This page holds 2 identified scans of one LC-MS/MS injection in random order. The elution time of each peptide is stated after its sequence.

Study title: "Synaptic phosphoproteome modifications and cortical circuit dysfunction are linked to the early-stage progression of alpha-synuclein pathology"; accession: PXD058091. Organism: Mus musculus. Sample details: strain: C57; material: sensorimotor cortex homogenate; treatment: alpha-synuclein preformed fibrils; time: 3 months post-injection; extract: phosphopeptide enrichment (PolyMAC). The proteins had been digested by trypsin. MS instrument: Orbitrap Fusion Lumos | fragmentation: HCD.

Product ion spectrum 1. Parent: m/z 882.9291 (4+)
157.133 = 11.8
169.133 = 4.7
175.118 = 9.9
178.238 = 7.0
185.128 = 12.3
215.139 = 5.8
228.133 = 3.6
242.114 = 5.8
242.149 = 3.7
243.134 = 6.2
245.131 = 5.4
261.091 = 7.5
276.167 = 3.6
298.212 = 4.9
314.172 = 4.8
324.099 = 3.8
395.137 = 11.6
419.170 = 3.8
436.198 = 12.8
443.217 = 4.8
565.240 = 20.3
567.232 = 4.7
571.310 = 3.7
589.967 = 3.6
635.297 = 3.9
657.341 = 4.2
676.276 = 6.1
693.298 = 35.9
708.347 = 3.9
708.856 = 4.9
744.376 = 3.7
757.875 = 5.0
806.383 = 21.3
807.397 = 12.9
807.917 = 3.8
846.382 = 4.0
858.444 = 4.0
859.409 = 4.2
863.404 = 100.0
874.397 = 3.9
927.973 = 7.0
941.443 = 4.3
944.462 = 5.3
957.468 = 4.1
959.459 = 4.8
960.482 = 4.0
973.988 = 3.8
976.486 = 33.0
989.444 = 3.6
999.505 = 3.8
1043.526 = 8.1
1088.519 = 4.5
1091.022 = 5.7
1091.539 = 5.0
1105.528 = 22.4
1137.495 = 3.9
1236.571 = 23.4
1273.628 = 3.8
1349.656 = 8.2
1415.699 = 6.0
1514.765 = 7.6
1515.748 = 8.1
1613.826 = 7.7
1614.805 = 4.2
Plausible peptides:
1) LALEETGTEVKEDVVTAC(cam)YALMELGIQEC(cam)TR	0.99
Interpreted peaks: a2 = 157.133, y1 = 175.118, b2 = 185.128, int(LE-CO) = 215.139, int(IQ) = 242.149, int(LE) = 243.134, int(LM) = 245.131, int(ME) = 261.091, y2 = 276.167, b3 = 298.212, int(ALE) = 314.172, int(C(cam)Y) = 324.099, int(AC(cam)Y) = 395.137, y3-NH3 = 419.170, y3 = 436.198, int(ALEE) = 443.217, y4 = 565.240, b6 = 657.341, y5-NH3 = 676.276, y5 = 693.298, b13^2 = 708.347, b14^2 = 757.875, y6 = 806.383, y7-NH3 = 846.382, y7 = 863.404, b9 = 944.462, y8-NH3 = 959.459, y8 = 976.486, b10 = 1043.526, y9 = 1105.528, y10 = 1236.571, y11 = 1349.656, b13 = 1415.699, b14 = 1514.765, b15 = 1613.826
tR = 98.6 min

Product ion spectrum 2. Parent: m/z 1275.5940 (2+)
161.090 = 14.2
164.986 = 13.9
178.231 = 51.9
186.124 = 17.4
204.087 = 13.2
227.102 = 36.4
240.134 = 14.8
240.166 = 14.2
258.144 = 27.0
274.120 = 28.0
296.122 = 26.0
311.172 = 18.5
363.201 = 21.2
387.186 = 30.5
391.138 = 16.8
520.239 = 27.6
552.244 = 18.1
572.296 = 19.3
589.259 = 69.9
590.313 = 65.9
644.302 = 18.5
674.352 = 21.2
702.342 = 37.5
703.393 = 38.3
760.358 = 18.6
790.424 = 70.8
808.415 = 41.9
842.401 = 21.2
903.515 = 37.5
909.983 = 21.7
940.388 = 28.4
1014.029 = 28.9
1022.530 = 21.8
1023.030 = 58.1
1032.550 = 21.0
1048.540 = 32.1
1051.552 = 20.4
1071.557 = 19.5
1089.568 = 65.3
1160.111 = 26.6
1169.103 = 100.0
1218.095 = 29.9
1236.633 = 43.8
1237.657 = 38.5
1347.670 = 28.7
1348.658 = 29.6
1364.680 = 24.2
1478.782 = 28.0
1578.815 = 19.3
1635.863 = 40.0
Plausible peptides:
1) QLS(ph)PES(ph)LGTLQFGELSLGKEEK	0.98
Interpreted peaks: y2-H2O = 258.144, b3-H3PO4 = 311.172, y3-H2O = 387.186, b3-H2O = 391.138, y5-H2O = 572.296, y5 = 590.313, y12-NH3^2 = 674.352, y6 = 703.393, y7 = 790.424, y8 = 903.515, y19-H3PO4^2 = 1022.530, y9 = 1032.550, y10-H2O = 1071.557, y10 = 1089.568, y11 = 1236.633, y12-NH3 = 1347.670, y12 = 1364.680, y14 = 1578.815, y15 = 1635.863
tR = 91.3 min